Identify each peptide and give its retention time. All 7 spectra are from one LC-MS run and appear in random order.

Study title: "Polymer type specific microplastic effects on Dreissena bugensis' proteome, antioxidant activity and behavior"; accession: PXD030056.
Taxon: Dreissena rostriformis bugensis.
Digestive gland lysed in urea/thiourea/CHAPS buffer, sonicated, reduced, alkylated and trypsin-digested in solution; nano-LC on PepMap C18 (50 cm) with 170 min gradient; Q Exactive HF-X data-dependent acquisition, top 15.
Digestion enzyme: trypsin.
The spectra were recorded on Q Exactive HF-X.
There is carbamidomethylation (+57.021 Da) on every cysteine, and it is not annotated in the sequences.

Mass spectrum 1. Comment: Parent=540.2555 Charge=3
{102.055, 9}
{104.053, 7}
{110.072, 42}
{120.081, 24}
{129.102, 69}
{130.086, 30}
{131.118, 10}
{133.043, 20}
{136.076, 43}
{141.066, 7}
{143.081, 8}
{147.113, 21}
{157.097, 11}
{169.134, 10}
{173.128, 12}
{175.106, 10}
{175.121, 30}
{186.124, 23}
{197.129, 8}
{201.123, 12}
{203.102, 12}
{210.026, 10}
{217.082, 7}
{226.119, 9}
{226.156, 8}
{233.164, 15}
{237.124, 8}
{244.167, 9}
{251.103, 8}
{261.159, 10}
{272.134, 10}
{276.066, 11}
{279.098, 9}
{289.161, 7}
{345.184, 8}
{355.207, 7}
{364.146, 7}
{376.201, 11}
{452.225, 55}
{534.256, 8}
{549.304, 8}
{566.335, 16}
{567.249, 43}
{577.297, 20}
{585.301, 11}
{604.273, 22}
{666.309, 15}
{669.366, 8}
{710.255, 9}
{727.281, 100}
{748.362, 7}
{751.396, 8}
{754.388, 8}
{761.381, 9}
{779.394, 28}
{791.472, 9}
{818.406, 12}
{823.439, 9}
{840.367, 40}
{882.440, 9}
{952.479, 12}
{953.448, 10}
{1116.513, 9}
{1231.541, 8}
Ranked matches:
- TTGKDYLLCDYNR 99%
Fragment annotation:
133.04,Imm-C(cam)
136.08,Imm-Y
175.11,a2
175.12,y1
186.12,int(GK)
203.10,b2
251.10,int(DY-CO)
272.13,y2-NH3
276.07,int(CD)
279.10,int(DY)
289.16,y2
364.15,y5^2+
452.23,y3
534.26,p-H2O^3+
567.25,y4
666.31,b6
710.26,y5-NH3
727.28,y5
751.40,a7
761.38,b7-H2O
779.39,b7
840.37,y6
953.45,y7
1116.51,y8
1231.54,y9
Elution time: 66.2 minutes

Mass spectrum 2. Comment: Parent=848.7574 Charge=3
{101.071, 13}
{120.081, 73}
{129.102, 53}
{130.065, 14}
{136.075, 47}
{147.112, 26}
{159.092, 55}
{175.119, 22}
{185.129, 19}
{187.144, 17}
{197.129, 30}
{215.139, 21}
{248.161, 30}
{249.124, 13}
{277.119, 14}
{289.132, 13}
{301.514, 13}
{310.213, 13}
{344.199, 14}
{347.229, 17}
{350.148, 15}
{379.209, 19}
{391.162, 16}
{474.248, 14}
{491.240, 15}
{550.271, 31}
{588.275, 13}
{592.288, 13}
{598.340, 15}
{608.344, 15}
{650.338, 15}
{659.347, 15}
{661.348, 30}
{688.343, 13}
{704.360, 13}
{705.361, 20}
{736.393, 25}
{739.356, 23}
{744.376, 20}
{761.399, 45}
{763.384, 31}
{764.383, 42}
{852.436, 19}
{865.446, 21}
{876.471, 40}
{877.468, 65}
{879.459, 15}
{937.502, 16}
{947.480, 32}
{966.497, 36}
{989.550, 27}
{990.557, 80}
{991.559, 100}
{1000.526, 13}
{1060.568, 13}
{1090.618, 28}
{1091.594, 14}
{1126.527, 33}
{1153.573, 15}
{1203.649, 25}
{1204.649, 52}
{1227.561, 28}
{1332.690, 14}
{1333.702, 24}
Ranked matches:
- KCPVLYWLSGLTCTEQNFVTK 99%
Fragment annotation:
101.07,Imm-Q
120.08,Imm-F
129.10,y1-H2O
136.08,Imm-Y
147.11,y1
159.09,Imm-W
248.16,y2
289.13,b2
310.21,int(PVL)
347.23,y3
474.25,b7^2+
598.34,b5
608.34,y5
650.34,b11-H2O^2+
659.35,b11^2+
736.39,y6
744.38,b6-NH3
761.40,b6
865.45,y7
947.48,b7
966.50,y8
1060.57,b8
1126.53,y9
1227.56,y10
Elution time: 150.9 minutes

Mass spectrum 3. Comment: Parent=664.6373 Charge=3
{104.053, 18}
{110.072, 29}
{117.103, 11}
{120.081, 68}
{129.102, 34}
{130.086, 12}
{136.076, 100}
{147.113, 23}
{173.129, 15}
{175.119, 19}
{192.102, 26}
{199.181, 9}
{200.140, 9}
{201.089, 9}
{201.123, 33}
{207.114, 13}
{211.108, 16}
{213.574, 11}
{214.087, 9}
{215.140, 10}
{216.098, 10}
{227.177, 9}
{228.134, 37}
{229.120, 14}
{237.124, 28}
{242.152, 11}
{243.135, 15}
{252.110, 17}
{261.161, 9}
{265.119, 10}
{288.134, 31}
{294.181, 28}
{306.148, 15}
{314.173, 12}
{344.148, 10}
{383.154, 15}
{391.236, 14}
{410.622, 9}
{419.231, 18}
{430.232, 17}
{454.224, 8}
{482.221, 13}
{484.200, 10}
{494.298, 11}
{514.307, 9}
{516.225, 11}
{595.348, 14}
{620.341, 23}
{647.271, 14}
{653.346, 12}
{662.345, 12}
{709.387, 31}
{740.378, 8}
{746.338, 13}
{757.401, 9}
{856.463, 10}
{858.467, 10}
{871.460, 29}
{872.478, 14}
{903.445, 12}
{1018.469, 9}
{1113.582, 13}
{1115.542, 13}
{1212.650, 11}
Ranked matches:
- YTGGHMVMGDSFNTSLFK 99%
Fragment annotation:
104.05,Imm-M
110.07,Imm-H
120.08,Imm-F
129.10,y1-H2O
130.09,y1-NH3
136.08,Imm-Y
147.11,y1
216.10,int(TGG)
237.12,a2
252.11,int(GGH)
265.12,b2
294.18,y2
383.15,int(GGHM)
494.30,y4
516.23,b5
595.35,y5
647.27,b6
709.39,y6
746.34,b7
856.46,y7
1115.54,y10
Elution time: 100.1 minutes

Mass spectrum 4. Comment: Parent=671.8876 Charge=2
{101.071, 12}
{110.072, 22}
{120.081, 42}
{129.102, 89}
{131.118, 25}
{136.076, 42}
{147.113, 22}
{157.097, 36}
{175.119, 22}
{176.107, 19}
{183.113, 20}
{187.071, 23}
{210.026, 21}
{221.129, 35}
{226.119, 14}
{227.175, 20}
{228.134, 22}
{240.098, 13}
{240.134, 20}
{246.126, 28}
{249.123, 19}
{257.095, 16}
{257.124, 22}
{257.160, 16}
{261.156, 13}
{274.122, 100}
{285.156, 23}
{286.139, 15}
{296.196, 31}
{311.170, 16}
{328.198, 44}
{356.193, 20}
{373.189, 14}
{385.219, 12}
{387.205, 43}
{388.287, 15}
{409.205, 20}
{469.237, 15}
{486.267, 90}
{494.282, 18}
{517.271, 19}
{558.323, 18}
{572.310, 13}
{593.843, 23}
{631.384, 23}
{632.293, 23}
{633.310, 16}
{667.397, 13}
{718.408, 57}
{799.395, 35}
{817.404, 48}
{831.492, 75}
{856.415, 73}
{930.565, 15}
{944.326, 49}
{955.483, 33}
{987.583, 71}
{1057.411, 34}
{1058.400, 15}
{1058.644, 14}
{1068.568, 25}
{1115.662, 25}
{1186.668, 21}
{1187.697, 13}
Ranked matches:
- GVAGAGVLSGADKLK 99%
Fragment annotation:
129.10,a2
147.11,y1
157.10,b2
228.13,b3
257.12,int(AGAG)
257.16,a4
285.16,b4
328.20,a5
356.19,b5
388.29,y3
558.32,y12^2+
593.84,y13^2+
718.41,y7
831.49,y8
930.57,y9
955.48,b12
987.58,y10
1186.67,y13
Elution time: 64.8 minutes

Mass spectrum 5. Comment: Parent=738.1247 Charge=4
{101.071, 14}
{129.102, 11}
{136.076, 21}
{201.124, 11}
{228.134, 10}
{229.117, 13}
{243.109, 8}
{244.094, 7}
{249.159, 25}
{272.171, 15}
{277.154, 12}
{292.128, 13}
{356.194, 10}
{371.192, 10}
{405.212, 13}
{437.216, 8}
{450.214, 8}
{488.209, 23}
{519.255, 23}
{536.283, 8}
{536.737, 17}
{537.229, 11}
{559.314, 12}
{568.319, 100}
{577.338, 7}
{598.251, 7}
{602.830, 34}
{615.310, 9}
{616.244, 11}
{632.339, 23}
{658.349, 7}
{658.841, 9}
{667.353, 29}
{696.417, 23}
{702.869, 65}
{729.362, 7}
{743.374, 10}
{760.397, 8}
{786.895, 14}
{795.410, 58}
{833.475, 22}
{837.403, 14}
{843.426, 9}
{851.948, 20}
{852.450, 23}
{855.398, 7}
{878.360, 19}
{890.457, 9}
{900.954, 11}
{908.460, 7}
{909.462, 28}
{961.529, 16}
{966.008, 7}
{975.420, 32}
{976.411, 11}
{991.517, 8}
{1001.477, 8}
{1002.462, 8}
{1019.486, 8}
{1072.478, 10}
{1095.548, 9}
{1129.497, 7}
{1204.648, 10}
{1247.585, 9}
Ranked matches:
- IYQNIQDGSLDLNAAESGVQHKPAQPR 99%
Fragment annotation:
101.07,Imm-Q
136.08,Imm-Y
201.12,int(SL)
228.13,int(NI)
229.12,int(LD)
243.11,int(QN)
244.09,int(QD)
249.16,a2
272.17,y2
277.15,b2
292.13,int(YQ)
356.19,int(QNI)
405.21,b3
519.26,b4
559.31,y10^2+
568.32,y5
602.83,y11^2+
615.31,b5-NH3
632.34,b5
658.35,y12-H2O^2+
658.84,y12-NH3^2+
667.35,y12^2+
696.42,y6
702.87,y13^2+
743.37,b6-NH3
760.40,b6
786.90,y15-NH3^2+
795.41,y15^2+
833.48,y7
851.95,y16^2+
852.45,y16^2+ isotope
900.95,y17-NH3^2+
909.46,y17^2+
961.53,y8
966.01,y18^2+
1019.49,b9
1095.55,y21^2+
1204.65,y11
1247.59,b11
Elution time: 76.7 minutes

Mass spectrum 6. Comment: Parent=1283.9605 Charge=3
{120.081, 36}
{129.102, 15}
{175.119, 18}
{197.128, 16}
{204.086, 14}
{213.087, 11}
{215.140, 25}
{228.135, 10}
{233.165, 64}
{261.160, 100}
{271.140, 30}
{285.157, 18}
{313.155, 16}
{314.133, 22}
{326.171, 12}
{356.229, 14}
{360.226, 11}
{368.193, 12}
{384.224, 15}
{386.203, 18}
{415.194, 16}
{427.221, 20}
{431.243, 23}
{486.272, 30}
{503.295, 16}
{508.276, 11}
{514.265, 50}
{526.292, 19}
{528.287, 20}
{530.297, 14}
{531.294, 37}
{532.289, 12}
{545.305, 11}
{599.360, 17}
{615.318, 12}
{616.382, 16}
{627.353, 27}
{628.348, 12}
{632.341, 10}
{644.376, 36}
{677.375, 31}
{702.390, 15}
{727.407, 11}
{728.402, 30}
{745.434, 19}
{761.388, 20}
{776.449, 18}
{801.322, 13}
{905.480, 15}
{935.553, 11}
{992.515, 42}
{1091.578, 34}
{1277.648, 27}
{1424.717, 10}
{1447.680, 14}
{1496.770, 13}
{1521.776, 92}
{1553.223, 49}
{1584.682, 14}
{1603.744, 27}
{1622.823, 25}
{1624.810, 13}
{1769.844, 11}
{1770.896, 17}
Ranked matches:
- LFVGNITPDTTEEQFKEMFTPFGEVSEVFVNAAR 99%
Fragment annotation:
120.08,Imm-F
175.12,y1
197.13,int(IT-H2O)
213.09,int(PD)
215.14,int(IT)
228.14,int(NI)
233.17,a2
261.16,b2
271.14,int(VGN)
285.16,int(GNI)
314.13,int(TPD)
360.23,b3
384.22,int(VGNI)
386.20,int(GNIT)
427.22,int(ITPD)
431.24,y4
503.30,a5
514.27,b5-NH3
530.30,y5
531.29,b5
616.38,a6
627.35,b6-NH3
644.38,b6
677.38,y6
727.41,b7-H2O
728.40,b7-NH3
745.43,b7
761.39,y14^2+
776.45,y7
905.48,y8
992.52,y9
1091.58,y10
1277.65,y12
1424.72,y13
1521.78,y14
1553.22,y27^2+
1603.74,y28^2+
1622.82,y15
Elution time: 180.5 minutes

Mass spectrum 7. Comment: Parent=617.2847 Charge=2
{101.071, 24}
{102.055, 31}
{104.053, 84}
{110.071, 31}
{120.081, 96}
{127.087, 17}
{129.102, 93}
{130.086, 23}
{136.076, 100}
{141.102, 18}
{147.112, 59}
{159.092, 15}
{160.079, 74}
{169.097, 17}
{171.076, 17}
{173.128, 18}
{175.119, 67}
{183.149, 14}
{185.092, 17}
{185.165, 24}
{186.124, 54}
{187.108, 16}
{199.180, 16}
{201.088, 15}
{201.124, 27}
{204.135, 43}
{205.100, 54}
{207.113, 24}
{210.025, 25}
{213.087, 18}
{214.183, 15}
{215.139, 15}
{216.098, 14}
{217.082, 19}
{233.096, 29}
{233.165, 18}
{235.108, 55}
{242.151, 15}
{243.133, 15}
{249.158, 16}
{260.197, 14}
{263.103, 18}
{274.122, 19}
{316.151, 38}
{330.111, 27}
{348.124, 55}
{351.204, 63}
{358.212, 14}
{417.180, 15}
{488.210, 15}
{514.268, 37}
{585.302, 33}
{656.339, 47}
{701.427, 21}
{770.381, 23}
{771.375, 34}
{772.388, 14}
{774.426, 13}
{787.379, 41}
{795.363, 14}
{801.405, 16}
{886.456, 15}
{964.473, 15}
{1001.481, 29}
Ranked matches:
- MTDVMAAYFGK 99%
Fragment annotation:
104.05,Imm-M
120.08,Imm-F
129.10,y1-H2O
130.09,y1-NH3
136.08,Imm-Y
147.11,y1
186.12,y2-H2O
187.11,y2-NH3
204.14,y2
205.10,a2
207.11,int(AY-CO)
217.08,int(TD)
233.10,b2
235.11,int(AY)
274.12,int(MAA)
316.15,int(TDV)
330.11,b3-H2O
348.12,b3
351.20,y3
417.18,int(DVMA)
514.27,y4
585.30,y5
656.34,y6
787.38,y7
886.46,y8
1001.48,y9
Elution time: 106.8 minutes